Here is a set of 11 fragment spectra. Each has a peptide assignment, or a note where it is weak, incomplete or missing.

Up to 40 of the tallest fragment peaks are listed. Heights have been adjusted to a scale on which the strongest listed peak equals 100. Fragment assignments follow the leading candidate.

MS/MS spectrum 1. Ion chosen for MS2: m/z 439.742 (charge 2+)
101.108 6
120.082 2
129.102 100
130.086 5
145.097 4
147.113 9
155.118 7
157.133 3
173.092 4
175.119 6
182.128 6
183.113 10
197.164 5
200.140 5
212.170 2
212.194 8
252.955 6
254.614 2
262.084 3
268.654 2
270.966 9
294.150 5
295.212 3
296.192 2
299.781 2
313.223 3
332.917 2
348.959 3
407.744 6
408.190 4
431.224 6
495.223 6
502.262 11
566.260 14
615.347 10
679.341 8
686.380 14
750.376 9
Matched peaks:
y1: 147.11
y2: 294.15
y3: 408.19
y4: 495.22
y5: 566.26
y6: 679.34
y7: 750.38
b2: 200.14
b3: 313.22
y1-H2O: 129.10
y1-NH3: 130.09
y5-CH4SO: 502.26
y6-CH4SO: 615.35
y7-CH4SO: 686.38
b2-H2O: 182.13
b2-NH3: 183.11
b3-H2O: 295.21
a1: 101.11
precursor-CH4SO++: 407.74
precursor-NH3++: 431.22
Potential peptides:
1. KAIASNM(ox)K (confidence 99%)
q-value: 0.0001; Taxon: Bacillus subtilis; Measured neutral mass: 877.469 Da; Order taken from the database: none

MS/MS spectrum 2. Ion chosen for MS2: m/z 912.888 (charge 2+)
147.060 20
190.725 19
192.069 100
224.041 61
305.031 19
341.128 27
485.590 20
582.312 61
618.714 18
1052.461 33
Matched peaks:
y4: 582.31
y8: 1052.46
Potential peptides:
1. EDPSC[+71.0371]AVDMSHPFYR (confidence 60%)
Measured neutral mass: 1823.761 Da

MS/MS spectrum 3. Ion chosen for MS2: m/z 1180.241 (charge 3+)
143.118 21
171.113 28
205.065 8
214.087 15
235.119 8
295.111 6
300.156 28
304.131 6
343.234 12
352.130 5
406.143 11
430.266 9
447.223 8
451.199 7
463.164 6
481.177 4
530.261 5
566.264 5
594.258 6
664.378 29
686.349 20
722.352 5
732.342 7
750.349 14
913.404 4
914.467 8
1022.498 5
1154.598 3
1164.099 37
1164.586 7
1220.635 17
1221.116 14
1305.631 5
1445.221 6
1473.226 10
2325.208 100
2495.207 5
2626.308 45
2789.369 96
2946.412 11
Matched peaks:
y3: 343.23
y4: 430.27
y6: 664.38
y8: 914.47
y21: 2325.21
y23: 2626.31
y24: 2789.37
y26++: 1473.23
b2: 171.11
b3: 300.16
b4: 447.22
b5: 594.26
b7: 750.35
b8: 913.40
y21-NH3++: 1154.60
b5-CH4SO: 530.26
b7-CH4SO: 686.35
b7-H2O: 732.34
a2: 143.12
a5: 566.26
a7: 722.35
M(ox)G internal: 205.07
PH internal: 235.12
FM(ox) internal: 295.11
M(ox)GV internal: 304.13
FM(ox)G internal: 352.13
FM(ox)GV internal: 451.20
EFM(ox)G internal: 481.18
Potential peptides:
1. GLEFM(ox)GVYWDPALNNVRGEEAFISYPHSPVK (confidence 90%)
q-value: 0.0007; Taxon: Bacillus subtilis; Measured neutral mass: 3537.701 Da; Order taken from the database: G1-L2, G6-V7, W9-D10, P11-I23, S24-Y25, P26-H27, P29-K31

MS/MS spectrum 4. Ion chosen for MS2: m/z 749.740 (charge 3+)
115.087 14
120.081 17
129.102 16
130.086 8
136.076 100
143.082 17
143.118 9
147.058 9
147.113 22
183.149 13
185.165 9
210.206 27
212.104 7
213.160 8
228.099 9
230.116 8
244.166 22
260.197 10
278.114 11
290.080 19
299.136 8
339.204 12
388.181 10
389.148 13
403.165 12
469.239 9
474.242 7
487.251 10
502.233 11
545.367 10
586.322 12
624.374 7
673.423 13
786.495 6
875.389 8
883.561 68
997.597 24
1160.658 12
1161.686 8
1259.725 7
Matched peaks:
y1: 147.11
y2: 260.20
y5: 545.37
y6: 673.42
y7: 786.50
y8: 883.56
y9: 997.60
y10: 1160.66
y11: 1259.73
b2: 143.08
b3: 230.12
b5: 388.18
b6: 487.25
b7: 586.32
b9: 875.39
y1-H2O: 129.10
y1-NH3: 130.09
b3-H2O: 212.10
b4-H2O: 299.14
b6-H2O: 469.24
a2: 115.09
IV-CO internal: 185.17
IV internal: 213.16
YN internal: 278.11
C[+71.0371]D internal: 290.08
PIQ internal: 339.20
VC[+71.0371]D internal: 389.15
C[+71.0371]DI internal: 403.17
VC[+71.0371]DI internal: 502.23
PIQTAL internal: 624.37
immonium Y: 136.08
Potential peptides:
1. AASSAVVC[+71.0371]DIVYNPIQTALLK (confidence 90%)
Taxon: Bacillus subtilis; Measured neutral mass: 2246.198 Da

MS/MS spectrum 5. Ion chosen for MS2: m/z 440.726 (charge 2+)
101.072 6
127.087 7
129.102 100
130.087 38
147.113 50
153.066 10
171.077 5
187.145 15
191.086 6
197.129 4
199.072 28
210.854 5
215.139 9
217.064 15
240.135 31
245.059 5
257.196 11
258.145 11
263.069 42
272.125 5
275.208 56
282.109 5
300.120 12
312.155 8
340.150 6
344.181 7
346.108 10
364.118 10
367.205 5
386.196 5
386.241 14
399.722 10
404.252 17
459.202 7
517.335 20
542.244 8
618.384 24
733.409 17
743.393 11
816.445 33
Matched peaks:
y1: 147.11
y2: 275.21
y3: 404.25
y4: 517.34
y5: 618.38
y6: 733.41
y6++: 367.21
b2: 263.07
b3: 364.12
y1-H2O: 129.10
y1-NH3: 130.09
y2-H2O: 257.20
y3-H2O: 386.24
b2-CH4SO: 199.07
b2-H2O: 245.06
b3-CH4SO: 300.12
b3-H2O: 346.11
b5-CH4SO: 542.24
TI-CO internal: 187.15
TI-H2O internal: 197.13
TI internal: 215.14
EK-H2O internal: 240.14
EK internal: 258.15
TIE internal: 344.18
Potential peptides:
1. M(ox)DTIEKK (confidence 99%)
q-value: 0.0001; Taxon: Bacillus subtilis; Measured neutral mass: 879.437 Da; Order taken from the database: none

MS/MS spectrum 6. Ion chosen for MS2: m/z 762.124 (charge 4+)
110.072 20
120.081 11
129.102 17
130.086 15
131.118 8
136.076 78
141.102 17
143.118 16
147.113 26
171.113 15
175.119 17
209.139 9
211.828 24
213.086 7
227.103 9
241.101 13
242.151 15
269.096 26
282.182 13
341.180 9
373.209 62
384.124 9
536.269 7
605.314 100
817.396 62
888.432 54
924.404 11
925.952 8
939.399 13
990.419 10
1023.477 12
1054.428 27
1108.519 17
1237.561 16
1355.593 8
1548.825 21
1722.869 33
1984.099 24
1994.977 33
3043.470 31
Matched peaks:
y1: 147.11
y3: 373.21
y4: 536.27
y13: 1548.83
y14: 1722.87
y15++: 925.95
y17: 1994.98
b5: 605.31
b7: 817.40
b8: 888.43
b10: 1108.52
y1-H2O: 129.10
y1-NH3: 130.09
a2: 209.14
GL-CO internal: 143.12
GL internal: 171.11
PD internal: 213.09
PE internal: 227.10
immonium H: 110.07
immonium Y: 136.08
Potential peptides:
1. HVRPDPDAYGSQC[+71.0371]GLTEILRETYPEK (confidence 90%)
Taxon: Bacillus subtilis; Measured neutral mass: 3044.467 Da

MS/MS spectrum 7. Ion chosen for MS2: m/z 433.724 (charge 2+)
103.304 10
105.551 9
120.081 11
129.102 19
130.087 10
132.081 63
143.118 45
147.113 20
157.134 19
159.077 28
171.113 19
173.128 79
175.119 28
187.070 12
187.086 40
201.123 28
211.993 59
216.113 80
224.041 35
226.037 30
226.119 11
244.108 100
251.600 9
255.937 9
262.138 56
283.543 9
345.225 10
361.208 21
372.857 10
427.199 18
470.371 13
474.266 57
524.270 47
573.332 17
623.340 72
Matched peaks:
y1: 147.11
y2: 262.14
y3: 361.21
y4: 524.27
y5: 623.34
b2: 244.11
y1-H2O: 129.10
y1-NH3: 130.09
a2: 216.11
Potential peptides:
1. GWVYVDK (confidence 99%)
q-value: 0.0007; Taxon: Bacillus subtilis; Measured neutral mass: 865.433 Da; Order taken from the database: G1-W2

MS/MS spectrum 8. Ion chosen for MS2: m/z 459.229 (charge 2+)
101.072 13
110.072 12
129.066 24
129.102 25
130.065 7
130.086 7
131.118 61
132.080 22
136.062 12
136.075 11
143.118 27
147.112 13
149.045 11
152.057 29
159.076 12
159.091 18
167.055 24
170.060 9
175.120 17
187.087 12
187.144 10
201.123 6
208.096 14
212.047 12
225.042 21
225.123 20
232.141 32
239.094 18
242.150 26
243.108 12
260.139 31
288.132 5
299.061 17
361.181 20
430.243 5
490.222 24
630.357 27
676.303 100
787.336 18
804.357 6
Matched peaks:
y1: 175.12
y2: 232.14
y3: 361.18
y4: 490.22
y5: 676.30
y6: 804.36
b2: 242.15
y6-NH3: 787.34
b2-NH3: 225.12
immonium Q: 101.07
immonium W: 159.09
Potential peptides:
1. LQWEEGR (confidence 99%)
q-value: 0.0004; Taxon: Bacillus subtilis; Measured neutral mass: 916.443 Da; Order taken from the database: none

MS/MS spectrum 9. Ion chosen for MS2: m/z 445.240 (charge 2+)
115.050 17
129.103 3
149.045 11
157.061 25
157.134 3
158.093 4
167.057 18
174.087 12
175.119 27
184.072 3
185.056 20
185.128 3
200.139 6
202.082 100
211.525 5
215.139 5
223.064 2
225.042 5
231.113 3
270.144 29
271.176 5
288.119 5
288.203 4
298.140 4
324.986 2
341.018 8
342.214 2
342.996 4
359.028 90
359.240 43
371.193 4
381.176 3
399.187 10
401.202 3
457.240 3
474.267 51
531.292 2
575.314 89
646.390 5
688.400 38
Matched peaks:
y1: 175.12
y2: 288.20
y3: 359.24
y4: 474.27
y5: 575.31
y6: 688.40
b2: 202.08
y1-NH3: 158.09
y2-NH3: 271.18
y3-NH3: 342.21
y4-NH3: 457.24
b2-H2O: 184.07
b2-NH3: 185.06
b3-NH3: 298.14
b4-NH3: 399.19
a2: 174.09
AI-CO internal: 157.13
AI internal: 185.13
IT internal: 215.14
TDA internal: 288.12
ITDA internal: 401.20
Potential peptides:
1. SNITDAIR (confidence 99%)
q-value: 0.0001; Taxon: Bacillus subtilis; Measured neutral mass: 888.465 Da; Order taken from the database: S1-N2

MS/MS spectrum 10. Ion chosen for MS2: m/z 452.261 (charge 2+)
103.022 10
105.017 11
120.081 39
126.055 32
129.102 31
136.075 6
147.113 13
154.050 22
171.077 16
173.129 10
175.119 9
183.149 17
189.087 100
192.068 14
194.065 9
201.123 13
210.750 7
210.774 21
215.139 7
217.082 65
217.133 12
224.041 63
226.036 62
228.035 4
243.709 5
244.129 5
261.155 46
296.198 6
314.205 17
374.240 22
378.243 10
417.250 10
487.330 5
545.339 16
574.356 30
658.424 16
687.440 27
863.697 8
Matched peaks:
y1: 147.11
y2: 261.16
y3: 374.24
y5: 574.36
y6: 687.44
b2: 217.08
y1-H2O: 129.10
y2-NH3: 244.13
a2: 189.09
ISI-H2O internal: 296.20
ISI internal: 314.21
Potential peptides:
1. SEISILNK (confidence 99%)
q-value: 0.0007; Taxon: Bacillus subtilis; Measured neutral mass: 902.507 Da; Order taken from the database: S1-E2, S4-I5

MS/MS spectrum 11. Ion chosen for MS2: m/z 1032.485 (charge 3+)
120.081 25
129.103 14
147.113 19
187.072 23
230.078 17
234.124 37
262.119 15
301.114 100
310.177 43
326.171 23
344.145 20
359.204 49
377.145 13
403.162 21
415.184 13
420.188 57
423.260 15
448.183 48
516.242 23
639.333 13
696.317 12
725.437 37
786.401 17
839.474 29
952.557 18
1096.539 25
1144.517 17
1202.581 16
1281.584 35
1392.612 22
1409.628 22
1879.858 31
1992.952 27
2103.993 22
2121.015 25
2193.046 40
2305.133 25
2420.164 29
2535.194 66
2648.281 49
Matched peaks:
y1: 147.11
y2: 310.18
y3: 423.26
y5: 639.33
y6: 786.40
y9: 1144.52
y10: 1281.58
y11: 1409.63
y15: 1879.86
y16: 1992.95
y17: 2121.02
y18++: 1096.54
y19: 2305.13
y20: 2420.16
y21: 2535.19
y22: 2648.28
b2: 187.07
b3: 301.11
b4: 448.18
y1-H2O: 129.10
y11-NH3: 1392.61
y11-H2O++: 696.32
y17-NH3: 2103.99
a4: 420.19
DN internal: 230.08
NF-CO internal: 234.12
NF internal: 262.12
LDD internal: 344.15
DNF internal: 377.15
DDLA internal: 415.18
immonium F: 120.08
Potential peptides:
1. ADNFLDDLAQIDELIQHQDDFSELYK (confidence 99%)
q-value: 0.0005; Taxon: Bacillus subtilis; Measured neutral mass: 3094.433 Da; Order taken from the database: A1-D2, D12-I15, Q18-D20, S22-E23

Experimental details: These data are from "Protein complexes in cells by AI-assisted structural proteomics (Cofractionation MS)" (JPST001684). Derived from Bacillus subtilis subsp. subtilis str. 168. The digest was prepared with trypsin. MS used: Q Exactive.